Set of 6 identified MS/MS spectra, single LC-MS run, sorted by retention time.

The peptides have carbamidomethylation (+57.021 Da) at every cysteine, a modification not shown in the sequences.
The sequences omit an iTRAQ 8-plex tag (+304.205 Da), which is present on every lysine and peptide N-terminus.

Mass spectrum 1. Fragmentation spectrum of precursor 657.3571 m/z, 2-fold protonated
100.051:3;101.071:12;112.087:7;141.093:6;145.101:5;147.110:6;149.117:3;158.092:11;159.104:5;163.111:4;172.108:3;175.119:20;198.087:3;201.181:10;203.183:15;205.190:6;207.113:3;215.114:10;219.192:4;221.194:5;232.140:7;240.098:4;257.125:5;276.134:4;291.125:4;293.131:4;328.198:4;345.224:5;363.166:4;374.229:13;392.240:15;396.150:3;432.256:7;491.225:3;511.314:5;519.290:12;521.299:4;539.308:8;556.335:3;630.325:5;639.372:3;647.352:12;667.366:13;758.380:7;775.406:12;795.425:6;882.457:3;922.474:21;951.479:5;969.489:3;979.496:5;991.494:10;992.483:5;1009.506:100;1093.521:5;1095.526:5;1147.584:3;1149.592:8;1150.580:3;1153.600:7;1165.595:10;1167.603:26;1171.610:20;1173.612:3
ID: SFQQSSLGR, near certain
Precursor error: -3.5 ppm; From protein: Matrin-3 (MATR3, A0A8C2PFC6); Protein's organism: Capra hircus; Residues whose order the peaks leave open: none
Annotation:
100.051:3 unassigned;101.071:12 Imm-Q;112.087:7 Imm-R-NH3;141.093:6 unassigned;145.101:5 unassigned;147.110:6 unassigned;149.117:3 unassigned;158.092:11 y1-NH3;159.104:5 unassigned;163.111:4 unassigned;172.108:3 unassigned;175.119:20 y1;198.087:3 unassigned;201.181:10 unassigned;203.183:15 unassigned;205.190:6 unassigned;207.113:3 unassigned;215.114:10 y2-NH3;219.192:4 unassigned;221.194:5 unassigned;232.140:7 y2;240.098:4 unassigned;257.125:5 unassigned;276.134:4 unassigned;291.125:4 unassigned;293.131:4 unassigned;328.198:4 y3-NH3;345.224:5 y3;363.166:4 unassigned;374.229:13 unassigned;392.240:15 b1;396.150:3 unassigned;432.256:7 y4;491.225:3 internal FQQS;511.314:5 a2;519.290:12 y5;521.299:4 b2-H2O;539.308:8 b2;556.335:3 unassigned;630.325:5 y6-NH3;639.372:3 a3;647.352:12 y6;667.366:13 b3;758.380:7 y7-NH3;775.406:12 y7;795.425:6 b4;882.457:3 b5;922.474:21 y8;951.479:5 b6-H2O;969.489:3 b6;979.496:5 unassigned;991.494:10 unassigned;992.483:5 unassigned;1009.506:100 unassigned;1093.521:5 unassigned;1095.526:5 unassigned;1147.584:3 unassigned;1149.592:8 unassigned;1150.580:3 unassigned;1153.600:7 unassigned;1165.595:10 unassigned;1167.603:26 unassigned;1171.610:20 unassigned;1173.612:3 unassigned

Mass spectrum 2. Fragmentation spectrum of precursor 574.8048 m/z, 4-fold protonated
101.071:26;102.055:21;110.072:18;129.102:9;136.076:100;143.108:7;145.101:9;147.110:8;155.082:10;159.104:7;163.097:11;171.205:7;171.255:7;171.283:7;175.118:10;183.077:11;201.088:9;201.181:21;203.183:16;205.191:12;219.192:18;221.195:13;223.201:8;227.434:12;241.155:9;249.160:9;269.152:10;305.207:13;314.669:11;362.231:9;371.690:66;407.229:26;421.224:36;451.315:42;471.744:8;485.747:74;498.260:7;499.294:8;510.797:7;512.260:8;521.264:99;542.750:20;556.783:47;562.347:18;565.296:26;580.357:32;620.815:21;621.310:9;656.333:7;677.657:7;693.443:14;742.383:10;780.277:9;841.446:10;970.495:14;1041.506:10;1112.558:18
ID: GHENVEAAQAEYIEK, near certain
Precursor error: -2.4 ppm; Residues whose order the peaks leave open: E11-Y12
Annotation:
101.071:26 Imm-Q;102.055:21 Imm-E;110.072:18 Imm-H;129.102:9 unassigned;136.076:100 Imm-Y;143.108:7 unassigned;145.101:9 unassigned;147.110:8 unassigned;155.082:10 unassigned;159.104:7 unassigned;163.097:11 unassigned;171.205:7 unassigned;171.255:7 unassigned;171.283:7 unassigned;175.118:10 unassigned;183.077:11 internal EA-H2O;201.088:9 internal EA;201.181:21 unassigned;203.183:16 unassigned;205.191:12 unassigned;219.192:18 unassigned;221.195:13 unassigned;223.201:8 unassigned;227.434:12 unassigned;241.155:9 unassigned;249.160:9 unassigned;269.152:10 unassigned;305.207:13 unassigned;314.669:11 b3(2+);362.231:9 b1;371.690:66 b4(2+);407.229:26 unassigned;421.224:36 b5(2+);451.315:42 y1;471.744:8 unassigned;485.747:74 b6(2+);498.260:7 unassigned;499.294:8 b2;510.797:7 unassigned;512.260:8 b7-H2O(2+);521.264:99 b7(2+);542.750:20 unassigned;556.783:47 b8(2+);562.347:18 y2-H2O;565.296:26 unassigned;580.357:32 y2;620.815:21 b9(2+);621.310:9 unassigned;656.333:7 b10(2+);677.657:7 unassigned;693.443:14 y3;742.383:10 b4;780.277:9 unassigned;841.446:10 b5;970.495:14 b6;1041.506:10 b7;1112.558:18 b8

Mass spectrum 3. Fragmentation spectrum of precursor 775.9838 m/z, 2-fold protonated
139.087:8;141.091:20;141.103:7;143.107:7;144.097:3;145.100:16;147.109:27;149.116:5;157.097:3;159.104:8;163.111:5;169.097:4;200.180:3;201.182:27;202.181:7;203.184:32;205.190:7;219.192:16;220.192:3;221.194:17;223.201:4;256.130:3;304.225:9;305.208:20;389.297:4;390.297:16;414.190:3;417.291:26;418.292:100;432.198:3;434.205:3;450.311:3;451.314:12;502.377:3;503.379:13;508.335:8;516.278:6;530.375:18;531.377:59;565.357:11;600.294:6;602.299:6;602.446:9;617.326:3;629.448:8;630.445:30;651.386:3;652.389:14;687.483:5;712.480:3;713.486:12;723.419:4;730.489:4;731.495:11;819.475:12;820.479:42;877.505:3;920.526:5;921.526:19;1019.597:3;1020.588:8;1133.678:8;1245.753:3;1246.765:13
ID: LLVTPASGGK, near certain
Precursor error: -7.9 ppm; Residues whose order the peaks leave open: none
Annotation:
139.087:8 unassigned;141.091:20 unassigned;141.103:7 unassigned;143.107:7 unassigned;144.097:3 unassigned;145.100:16 unassigned;147.109:27 unassigned;149.116:5 unassigned;157.097:3 unassigned;159.104:8 unassigned;163.111:5 unassigned;169.097:4 internal PA;200.180:3 unassigned;201.182:27 unassigned;202.181:7 unassigned;203.184:32 unassigned;205.190:7 unassigned;219.192:16 unassigned;220.192:3 unassigned;221.194:17 unassigned;223.201:4 unassigned;256.130:3 internal PAS;304.225:9 unassigned;305.208:20 cleaved tag;389.297:4 unassigned;390.297:16 a1;414.190:3 unassigned;417.291:26 unassigned;418.292:100 b1;432.198:3 unassigned;434.205:3 unassigned;450.311:3 unassigned;451.314:12 y1;502.377:3 unassigned;503.379:13 a2;508.335:8 y2;516.278:6 unassigned;530.375:18 unassigned;531.377:59 b2;565.357:11 y3;600.294:6 unassigned;602.299:6 unassigned;602.446:9 a3;617.326:3 unassigned;629.448:8 unassigned;630.445:30 b3;651.386:3 unassigned;652.389:14 y4;687.483:5 unassigned;712.480:3 unassigned;713.486:12 b4-H2O;723.419:4 y5;730.489:4 unassigned;731.495:11 b4;819.475:12 unassigned;820.479:42 y6;877.505:3 unassigned;920.526:5 unassigned;921.526:19 y7;1019.597:3 unassigned;1020.588:8 y8;1133.678:8 y9;1245.753:3 unassigned;1246.765:13 unassigned

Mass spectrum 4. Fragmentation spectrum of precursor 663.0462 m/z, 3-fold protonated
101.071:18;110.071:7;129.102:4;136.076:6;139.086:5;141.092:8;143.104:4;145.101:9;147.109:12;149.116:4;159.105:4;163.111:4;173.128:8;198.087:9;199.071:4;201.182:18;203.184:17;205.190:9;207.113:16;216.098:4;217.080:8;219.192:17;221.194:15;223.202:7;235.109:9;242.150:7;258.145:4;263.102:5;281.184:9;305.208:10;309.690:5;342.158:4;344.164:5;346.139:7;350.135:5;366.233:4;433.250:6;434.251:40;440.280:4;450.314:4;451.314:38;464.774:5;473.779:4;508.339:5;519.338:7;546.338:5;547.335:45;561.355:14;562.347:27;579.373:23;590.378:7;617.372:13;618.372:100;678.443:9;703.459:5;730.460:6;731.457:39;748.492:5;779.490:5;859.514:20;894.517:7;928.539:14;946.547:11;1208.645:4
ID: ELALQSFDTVQK, near certain
Precursor error: -4.0 ppm; Residues whose order the peaks leave open: none
Annotation:
101.071:18 Imm-Q;110.071:7 unassigned;129.102:4 unassigned;136.076:6 unassigned;139.086:5 unassigned;141.092:8 unassigned;143.104:4 unassigned;145.101:9 unassigned;147.109:12 unassigned;149.116:4 unassigned;159.105:4 unassigned;163.111:4 unassigned;173.128:8 unassigned;198.087:9 internal QS-H2O;199.071:4 internal DT-H2O;201.182:18 unassigned;203.184:17 unassigned;205.190:9 unassigned;207.113:16 internal SF-CO;216.098:4 internal QS;217.080:8 internal DT;219.192:17 unassigned;221.194:15 unassigned;223.202:7 unassigned;235.109:9 internal SF;242.150:7 internal LQ;258.145:4 unassigned;263.102:5 internal FD;281.184:9 unassigned;305.208:10 cleaved tag;309.690:5 unassigned;342.158:4 unassigned;344.164:5 unassigned;346.139:7 unassigned;350.135:5 internal SFD;366.233:4 unassigned;433.250:6 unassigned;434.251:40 b1;440.280:4 unassigned;450.314:4 unassigned;451.314:38 y1;464.774:5 unassigned;473.779:4 unassigned;508.339:5 unassigned;519.338:7 a2;546.338:5 unassigned;547.335:45 b2;561.355:14 unassigned;562.347:27 y2-NH3;579.373:23 y2;590.378:7 a3;617.372:13 unassigned;618.372:100 b3;678.443:9 y3;703.459:5 a4;730.460:6 unassigned;731.457:39 b4;748.492:5 unassigned;779.490:5 y4;859.514:20 b5;894.517:7 y5;928.539:14 b6-H2O;946.547:11 b6;1208.645:4 b8

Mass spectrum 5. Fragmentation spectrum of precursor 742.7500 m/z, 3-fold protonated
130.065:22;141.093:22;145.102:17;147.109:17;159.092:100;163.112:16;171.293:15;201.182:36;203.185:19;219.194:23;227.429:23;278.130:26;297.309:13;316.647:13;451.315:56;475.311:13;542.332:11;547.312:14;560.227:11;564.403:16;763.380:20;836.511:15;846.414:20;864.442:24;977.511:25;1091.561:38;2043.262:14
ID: NQSETLNWLSNAIK, near certain
Precursor error: +0.7 ppm; From protein: Cytoskeleton-associated protein 5 (CKAP5, A0A8C2S3Q1); Protein's organism: Capra hircus; Residues whose order the peaks leave open: N1-Q2, S3-E4, S10-A12
Annotation:
130.065:22 unassigned;141.093:22 unassigned;145.102:17 unassigned;147.109:17 unassigned;159.092:100 Imm-W;163.112:16 unassigned;171.293:15 unassigned;201.182:36 unassigned;203.185:19 unassigned;219.194:23 unassigned;227.429:23 unassigned;278.130:26 unassigned;297.309:13 unassigned;316.647:13 unassigned;451.315:56 y1;475.311:13 y6(2+);542.332:11 unassigned;547.312:14 b2;560.227:11 unassigned;564.403:16 y2;763.380:20 b4;836.511:15 y5;846.414:20 b5-H2O;864.442:24 b5;977.511:25 b6;1091.561:38 b7;2043.262:14 unassigned

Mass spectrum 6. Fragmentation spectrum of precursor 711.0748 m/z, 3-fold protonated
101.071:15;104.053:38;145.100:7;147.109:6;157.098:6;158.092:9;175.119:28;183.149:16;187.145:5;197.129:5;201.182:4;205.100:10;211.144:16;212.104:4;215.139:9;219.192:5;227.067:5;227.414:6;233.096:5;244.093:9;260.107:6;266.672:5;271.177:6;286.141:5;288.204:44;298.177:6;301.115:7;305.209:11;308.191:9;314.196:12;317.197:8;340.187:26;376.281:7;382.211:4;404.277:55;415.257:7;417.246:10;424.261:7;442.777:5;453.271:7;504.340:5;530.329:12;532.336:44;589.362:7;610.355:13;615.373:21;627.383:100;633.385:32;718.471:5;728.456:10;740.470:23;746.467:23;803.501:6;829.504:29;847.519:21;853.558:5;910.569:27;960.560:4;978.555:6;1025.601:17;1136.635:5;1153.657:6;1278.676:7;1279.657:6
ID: VQTLTMQDGLIPLEIR, near certain
Precursor error: +0.0 ppm; Residues whose order the peaks leave open: none
Annotation:
101.071:15 Imm-Q;104.053:38 Imm-M;145.100:7 unassigned;147.109:6 unassigned;157.098:6 unassigned;158.092:9 y1-NH3;175.119:28 y1;183.149:16 internal IP-CO;187.145:5 internal TL-CO;197.129:5 internal TL-H2O;201.182:4 unassigned;205.100:10 internal TM-CO;211.144:16 internal IP;212.104:4 unassigned;215.139:9 internal TL;219.192:5 unassigned;227.067:5 unassigned;227.414:6 unassigned;233.096:5 internal TM;244.093:9 internal QD;260.107:6 internal MQ;266.672:5 unassigned;271.177:6 y2-NH3;286.141:5 internal DGL;288.204:44 y2;298.177:6 unassigned;301.115:7 internal QDG;305.209:11 unassigned;308.191:9 unassigned;314.196:12 y5(2+);317.197:8 unassigned;340.187:26 internal PLE;376.281:7 a1;382.211:4 unassigned;404.277:55 b1;415.257:7 unassigned;417.246:10 y3;424.261:7 unassigned;442.777:5 unassigned;453.271:7 internal IPLE;504.340:5 a2;530.329:12 y4;532.336:44 b2;589.362:7 unassigned;610.355:13 y5-NH3;615.373:21 b3-H2O;627.383:100 y5;633.385:32 b3;718.471:5 unassigned;728.456:10 b4-H2O;740.470:23 y6;746.467:23 b4;803.501:6 unassigned;829.504:29 b5-H2O;847.519:21 b5;853.558:5 y7;910.569:27 y8;960.560:4 b6-H2O;978.555:6 b6;1025.601:17 y9;1136.635:5 y10-NH3;1153.657:6 y10;1278.676:7 b9;1279.657:6 unassigned

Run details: The biological source of the sample is Capra hircus. The sample: strain: Anhui white goat; material: ovary; itraq mix: prepubertal and pubertal ovaries. The protease used was trypsin. Instrument = Q Exactive HF.